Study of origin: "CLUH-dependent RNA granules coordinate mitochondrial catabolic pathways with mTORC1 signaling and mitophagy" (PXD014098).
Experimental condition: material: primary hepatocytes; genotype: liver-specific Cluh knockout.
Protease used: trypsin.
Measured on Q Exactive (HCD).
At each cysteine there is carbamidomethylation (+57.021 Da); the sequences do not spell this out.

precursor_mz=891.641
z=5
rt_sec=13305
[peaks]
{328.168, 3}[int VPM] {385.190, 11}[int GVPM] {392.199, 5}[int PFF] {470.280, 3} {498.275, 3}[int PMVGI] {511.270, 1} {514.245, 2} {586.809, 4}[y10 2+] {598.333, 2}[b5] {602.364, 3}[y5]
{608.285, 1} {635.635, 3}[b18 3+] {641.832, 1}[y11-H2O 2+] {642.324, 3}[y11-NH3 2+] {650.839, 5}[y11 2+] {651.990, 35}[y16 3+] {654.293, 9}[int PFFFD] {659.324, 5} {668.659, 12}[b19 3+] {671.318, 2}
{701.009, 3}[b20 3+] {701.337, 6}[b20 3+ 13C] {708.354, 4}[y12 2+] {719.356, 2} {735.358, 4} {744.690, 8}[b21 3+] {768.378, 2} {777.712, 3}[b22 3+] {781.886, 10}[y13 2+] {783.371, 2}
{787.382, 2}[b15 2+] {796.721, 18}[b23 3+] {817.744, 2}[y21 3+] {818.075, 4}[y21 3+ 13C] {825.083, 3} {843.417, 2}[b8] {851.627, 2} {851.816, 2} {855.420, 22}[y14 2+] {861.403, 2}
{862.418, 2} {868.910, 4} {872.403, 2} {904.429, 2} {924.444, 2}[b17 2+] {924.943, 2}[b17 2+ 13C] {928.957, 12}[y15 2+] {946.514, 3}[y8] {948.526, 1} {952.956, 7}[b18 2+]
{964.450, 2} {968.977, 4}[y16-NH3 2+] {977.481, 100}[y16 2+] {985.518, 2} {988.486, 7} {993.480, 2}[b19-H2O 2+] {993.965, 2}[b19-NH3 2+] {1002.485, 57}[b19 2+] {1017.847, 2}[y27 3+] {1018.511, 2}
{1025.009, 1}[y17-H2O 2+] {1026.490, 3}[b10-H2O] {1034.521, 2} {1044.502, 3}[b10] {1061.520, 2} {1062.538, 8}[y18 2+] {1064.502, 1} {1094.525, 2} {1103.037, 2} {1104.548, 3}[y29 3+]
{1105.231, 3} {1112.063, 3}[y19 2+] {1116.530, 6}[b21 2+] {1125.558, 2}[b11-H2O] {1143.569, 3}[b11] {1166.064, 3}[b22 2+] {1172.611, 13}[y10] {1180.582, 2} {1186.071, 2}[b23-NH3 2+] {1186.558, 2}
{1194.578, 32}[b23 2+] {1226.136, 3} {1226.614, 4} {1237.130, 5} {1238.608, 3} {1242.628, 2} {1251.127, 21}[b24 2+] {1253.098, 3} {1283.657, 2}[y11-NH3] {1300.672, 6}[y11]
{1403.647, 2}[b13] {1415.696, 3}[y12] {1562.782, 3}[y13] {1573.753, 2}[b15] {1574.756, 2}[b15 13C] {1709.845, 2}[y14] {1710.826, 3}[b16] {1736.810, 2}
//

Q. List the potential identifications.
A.
#1 LFVTHGGMNSVMEAVHHGVPMVGIPFFFDQPENMVRVEAK [99%]

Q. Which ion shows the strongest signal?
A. The peak at m/z 977.481 comes from y16 2+, that is, the last 16 residues (PFFFDQPENMVRVEAK), charge 2+.

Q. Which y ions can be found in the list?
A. y5, y8, y10, y11, y12, y13, y14, y15, y16, y18, y19, y21, y27 and y29.

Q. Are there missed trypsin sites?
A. After R36; 1 in total.

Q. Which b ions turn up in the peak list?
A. b5, b8, b10, b11, b13, b15, b16, b17, b18, b19, b20, b21, b22, b23 and b24.